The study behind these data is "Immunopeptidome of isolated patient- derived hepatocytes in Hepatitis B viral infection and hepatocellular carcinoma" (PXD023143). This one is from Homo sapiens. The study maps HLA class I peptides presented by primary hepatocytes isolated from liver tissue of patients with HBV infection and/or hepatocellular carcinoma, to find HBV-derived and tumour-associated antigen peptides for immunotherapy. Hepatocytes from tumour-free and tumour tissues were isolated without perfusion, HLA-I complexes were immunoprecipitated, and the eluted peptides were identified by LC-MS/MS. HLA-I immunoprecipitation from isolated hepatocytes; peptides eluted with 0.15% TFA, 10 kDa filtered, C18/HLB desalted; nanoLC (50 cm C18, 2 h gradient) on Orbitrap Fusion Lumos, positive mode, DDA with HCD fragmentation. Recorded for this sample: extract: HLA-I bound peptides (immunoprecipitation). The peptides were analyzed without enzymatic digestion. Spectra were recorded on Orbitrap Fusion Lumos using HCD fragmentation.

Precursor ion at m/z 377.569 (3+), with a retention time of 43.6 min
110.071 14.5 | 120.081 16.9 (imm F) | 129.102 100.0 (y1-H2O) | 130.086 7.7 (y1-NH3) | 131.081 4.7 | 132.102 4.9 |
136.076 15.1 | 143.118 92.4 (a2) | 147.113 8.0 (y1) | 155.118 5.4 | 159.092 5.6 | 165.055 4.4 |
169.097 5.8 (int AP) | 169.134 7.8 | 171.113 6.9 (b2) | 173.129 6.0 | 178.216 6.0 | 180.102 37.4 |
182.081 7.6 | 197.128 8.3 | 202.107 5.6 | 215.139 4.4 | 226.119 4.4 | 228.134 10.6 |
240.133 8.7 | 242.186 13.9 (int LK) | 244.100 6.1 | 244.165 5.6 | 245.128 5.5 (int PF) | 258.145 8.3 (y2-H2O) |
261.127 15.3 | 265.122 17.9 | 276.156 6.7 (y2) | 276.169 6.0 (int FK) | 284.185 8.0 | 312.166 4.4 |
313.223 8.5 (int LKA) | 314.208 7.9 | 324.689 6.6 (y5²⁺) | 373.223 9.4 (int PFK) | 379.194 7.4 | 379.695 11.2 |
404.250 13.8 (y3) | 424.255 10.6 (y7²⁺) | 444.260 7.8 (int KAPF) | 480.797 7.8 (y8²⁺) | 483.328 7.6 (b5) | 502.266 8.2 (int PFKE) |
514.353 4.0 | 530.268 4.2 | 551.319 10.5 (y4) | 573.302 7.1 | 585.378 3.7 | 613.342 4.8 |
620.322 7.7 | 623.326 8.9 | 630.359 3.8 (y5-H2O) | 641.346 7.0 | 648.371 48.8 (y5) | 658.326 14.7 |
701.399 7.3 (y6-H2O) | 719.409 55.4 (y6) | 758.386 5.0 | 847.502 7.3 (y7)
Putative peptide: GILKAPFKEK
P(correct): 0.99
Modifications: none
Calculated monoisotopic mass: 1129.6859 Da
Share of listed intensity explained: 61%
Bonds covered: 8 of 9
Species: Homo sapiens
Neutral mass: 1129.685 Da
Residues the ladder does not order: G1-I2